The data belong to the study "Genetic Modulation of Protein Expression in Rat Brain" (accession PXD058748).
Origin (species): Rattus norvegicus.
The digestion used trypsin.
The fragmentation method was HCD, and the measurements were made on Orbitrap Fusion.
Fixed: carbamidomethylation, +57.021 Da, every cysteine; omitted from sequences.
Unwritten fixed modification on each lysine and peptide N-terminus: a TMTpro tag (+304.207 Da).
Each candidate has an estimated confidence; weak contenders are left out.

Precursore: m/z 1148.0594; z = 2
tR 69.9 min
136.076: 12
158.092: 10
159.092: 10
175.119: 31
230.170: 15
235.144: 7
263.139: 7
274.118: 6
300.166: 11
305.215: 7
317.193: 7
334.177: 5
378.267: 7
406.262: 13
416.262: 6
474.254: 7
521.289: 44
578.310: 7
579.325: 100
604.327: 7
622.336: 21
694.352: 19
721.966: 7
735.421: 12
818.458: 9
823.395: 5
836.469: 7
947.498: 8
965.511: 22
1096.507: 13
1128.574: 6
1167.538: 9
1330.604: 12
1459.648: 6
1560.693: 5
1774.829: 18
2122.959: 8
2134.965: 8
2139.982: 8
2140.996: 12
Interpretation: TDTLTEYASWEDYVAAR
Estimated confidence: 99%
Other possibilities: -
Chemical formula: C96[13C]7H152N22[15N]2O35
Monoisotopic mass: 2294.1027 Da
Explained intensity: 86%
Cleavages seen: 14 of 16
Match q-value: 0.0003
Protein: Adhesion G protein-coupled receptor L1 (Adgrl1, O88917)
Protein's organism: Rattus norvegicus
Precursor neutral mass: 2294.104 Da
Peaks accounted for:
| m/z | ion |
|---|---|
| 579.325 | y5+ |
| 521.289 | b2+ |
| 175.119 | y1+ |
| 965.511 | b6+ |
| 622.336 | b3+ |
| 694.352 | y6+ |
| 1774.829 | y15+ |
| 406.262 | b1+ |
| 1096.507 | y9+ |
| 1330.604 | y11+ |
| 136.076 | Y immonium |
| 735.421 | b4+ |
| 300.166 | y3-NH3+ |
| 158.092 | y1-NH3+ |
| 159.092 | W immonium |
| 818.458 | b5-H2O+ |
| 1167.538 | y10+ |
| 947.498 | b6-H2O+ |
| 604.327 | b3-H2O+ |
| 305.215 | intact tag |
| 235.144 | internal YV-CO |
| 317.193 | y3+ |
| 263.139 | internal YV |
| 378.267 | a1+ |
| 836.469 | b5+ |
| 274.118 | internal SW |
| 1128.574 | b7+ |
| 1459.648 | y12+ |
| 416.262 | y4+ |
| 823.395 | y7+ |
| 1560.693 | y13+ |
| 334.177 | internal YVA |